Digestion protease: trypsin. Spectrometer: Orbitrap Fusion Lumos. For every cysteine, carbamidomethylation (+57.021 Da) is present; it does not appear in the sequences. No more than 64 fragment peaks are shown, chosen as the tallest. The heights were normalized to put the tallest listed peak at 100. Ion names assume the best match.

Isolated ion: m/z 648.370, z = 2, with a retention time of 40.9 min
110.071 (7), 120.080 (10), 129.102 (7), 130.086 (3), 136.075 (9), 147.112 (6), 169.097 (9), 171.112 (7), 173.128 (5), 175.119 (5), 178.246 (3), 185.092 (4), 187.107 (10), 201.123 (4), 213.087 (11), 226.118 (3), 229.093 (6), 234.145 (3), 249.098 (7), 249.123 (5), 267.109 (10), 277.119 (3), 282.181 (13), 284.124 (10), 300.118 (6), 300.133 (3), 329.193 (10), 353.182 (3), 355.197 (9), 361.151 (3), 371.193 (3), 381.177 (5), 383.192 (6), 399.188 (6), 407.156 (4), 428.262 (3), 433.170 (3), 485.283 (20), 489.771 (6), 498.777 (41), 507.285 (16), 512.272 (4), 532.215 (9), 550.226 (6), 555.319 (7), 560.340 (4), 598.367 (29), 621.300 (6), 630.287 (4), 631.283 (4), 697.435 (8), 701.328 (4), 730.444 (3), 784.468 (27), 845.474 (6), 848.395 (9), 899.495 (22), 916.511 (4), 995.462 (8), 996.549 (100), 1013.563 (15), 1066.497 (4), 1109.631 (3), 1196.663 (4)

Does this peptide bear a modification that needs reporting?
No.

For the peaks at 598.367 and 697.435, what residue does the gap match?
Between the peaks lies a gap of 99.068, matching valine (V), for which the residue mass is 99.068.

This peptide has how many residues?
13 residues long.

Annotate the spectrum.
169.097 [b2-H2O] | 173.128 [internal SL-CO] | 175.119 [y1] | 185.092 [internal PD-CO] | 187.107 [b2] | 201.123 [internal SL] | 213.087 [internal PD] | 282.181 [b3-H2O] | 300.118 [internal PDS] | 329.193 [y3] | 399.188 [internal PDSV] | 428.262 [y4] | 485.283 [y5] | 489.771 [y10-H2O²⁺] | 498.777 [y10²⁺] | 512.272 [b5] | 555.319 [y11²⁺] | 598.367 [y6] | 697.435 [y7] | 784.468 [y8] | 899.495 [y9] | 996.549 [y10] | 1109.631 [y11] | 1196.663 [y12]

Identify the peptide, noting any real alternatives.
VSLPDSVIGVGPR (high, 99%)
Another precursor seems to contribute: VALPADGIGAITAK [z=2] - 147.112 [y1] | 171.112 [b2] | 560.340 [y6] | 730.444 [y8] | 845.474 [y9] | 916.511 [y10] | 1013.563 [y11]